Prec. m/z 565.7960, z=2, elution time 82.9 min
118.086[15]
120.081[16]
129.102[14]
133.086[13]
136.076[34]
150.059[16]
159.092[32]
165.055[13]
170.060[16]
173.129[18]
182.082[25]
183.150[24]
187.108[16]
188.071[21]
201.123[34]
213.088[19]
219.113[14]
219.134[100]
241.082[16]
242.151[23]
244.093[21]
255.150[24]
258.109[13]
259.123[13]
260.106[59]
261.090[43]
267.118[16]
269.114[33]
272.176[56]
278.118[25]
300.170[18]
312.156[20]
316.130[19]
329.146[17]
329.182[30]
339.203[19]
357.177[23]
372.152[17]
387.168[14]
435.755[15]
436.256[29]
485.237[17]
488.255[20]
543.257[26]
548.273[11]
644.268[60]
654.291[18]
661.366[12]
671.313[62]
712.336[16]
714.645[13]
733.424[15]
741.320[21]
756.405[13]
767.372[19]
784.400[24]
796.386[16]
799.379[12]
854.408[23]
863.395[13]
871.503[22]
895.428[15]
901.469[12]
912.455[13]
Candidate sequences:
1. WLQDQIQTV (confidence 0.99)
PTMs: none | Calculated monoisotopic mass: 1129.5768 Da | Error: +0.6 ppm | Matched intensity: 36% | Cleavages seen: 6 of 8 | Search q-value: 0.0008 | From protein: ADP-ribosylation factor-like protein 6 (ARL6, Q9H0F7) | Order not shown by the fragments: W1-L2, Q3-D4
Peak annotations:
118.086[15] (y1)
120.081[16] (?)
129.102[14] (?)
133.086[13] (?)
136.076[34] (?)
150.059[16] (?)
159.092[32] (imm W)
165.055[13] (?)
170.060[16] (?)
173.129[18] (?)
182.082[25] (?)
183.150[24] (?)
187.108[16] (?)
188.071[21] (?)
201.123[34] (y2-H2O)
213.088[19] (?)
219.113[14] (?)
219.134[100] (y2)
241.082[16] (?)
242.151[23] (?)
244.093[21] (?)
255.150[24] (?)
258.109[13] (?)
259.123[13] (?)
260.106[59] (?)
261.090[43] (?)
267.118[16] (?)
269.114[33] (?)
272.176[56] (a2)
278.118[25] (?)
300.170[18] (b2)
312.156[20] (?)
316.130[19] (?)
329.146[17] (?)
329.182[30] (y3-H2O)
339.203[19] (?)
357.177[23] (internal LQD)
372.152[17] (internal QDQ)
387.168[14] (?)
435.755[15] (?)
436.256[29] (?)
485.237[17] (internal LQDQ)
488.255[20] (?)
543.257[26] (b4)
548.273[11] (?)
644.268[60] (?)
654.291[18] (b5-NH3)
661.366[12] (?)
671.313[62] (b5)
712.336[16] (?)
714.645[13] (?)
733.424[15] (?)
741.320[21] (?)
756.405[13] (a6)
767.372[19] (b6-NH3)
784.400[24] (b6)
796.386[16] (?)
799.379[12] (?)
854.408[23] (?)
863.395[13] (?)
871.503[22] (?)
895.428[15] (b7-NH3)
901.469[12] (?)
912.455[13] (b7)
Probable co-eluting peptide: WEAQEPIQM, 2+, precursor 566.26. Ions: 150.059 y1, 278.118 y2, 316.130 b2, 387.168 b3, 488.255 y4, 644.268 b5, 741.320 b6, 854.408 b7

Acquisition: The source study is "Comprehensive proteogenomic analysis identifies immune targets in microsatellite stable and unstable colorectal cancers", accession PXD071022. The specimen is from Homo sapiens. Recorded for this sample: material: primary tumor tissue (colon); clinical group: colorectal adenocarcinoma; extract: HLA class I peptides (W6/32 immunoprecipitation). Digestion enzyme: none used. MS instrument: Orbitrap Ascend.